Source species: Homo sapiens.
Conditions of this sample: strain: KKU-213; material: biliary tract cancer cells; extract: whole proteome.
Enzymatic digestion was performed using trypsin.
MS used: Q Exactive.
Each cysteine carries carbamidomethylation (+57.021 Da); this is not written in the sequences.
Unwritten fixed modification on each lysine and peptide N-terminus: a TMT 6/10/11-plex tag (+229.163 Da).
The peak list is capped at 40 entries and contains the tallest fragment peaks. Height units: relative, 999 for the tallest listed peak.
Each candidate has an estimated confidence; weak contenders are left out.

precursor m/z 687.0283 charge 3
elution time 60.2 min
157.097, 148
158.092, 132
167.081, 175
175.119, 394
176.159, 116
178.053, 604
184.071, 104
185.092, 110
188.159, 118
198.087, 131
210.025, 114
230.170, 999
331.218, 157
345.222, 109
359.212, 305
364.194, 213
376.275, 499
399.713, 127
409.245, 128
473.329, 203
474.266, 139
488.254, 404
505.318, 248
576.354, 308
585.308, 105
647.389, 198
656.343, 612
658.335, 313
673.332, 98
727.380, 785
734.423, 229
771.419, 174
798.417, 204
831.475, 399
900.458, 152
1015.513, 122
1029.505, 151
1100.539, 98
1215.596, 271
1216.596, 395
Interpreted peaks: y1 = 376.275, y2 = 505.318, y3 = 576.354, y4 = 647.389, y5 = 734.423, y6 = 831.475, b1 = 359.212, b2 = 488.254, b3 = 585.308, b4 = 656.343, b5 = 727.380, b6 = 798.417, y13-NH3 2+ = 658.335, a1 = 331.218, int. SP-CO = 157.097, int. SP-H2O = 167.081, int. SP = 185.092, whole tag = 230.170
Rank 1: EEPAAAGSGAASPSAAEK
Match probability: 99%
Runners-up: none found
Molecular formula: C81[13C]8H145N21[15N]2O32
Monoisotopic mass: 2058.0635 Da
Explained intensity: 60%
Bond coverage: 12 of 17
Protein's organism: Homo sapiens
Residues the ladder does not order: G7-S12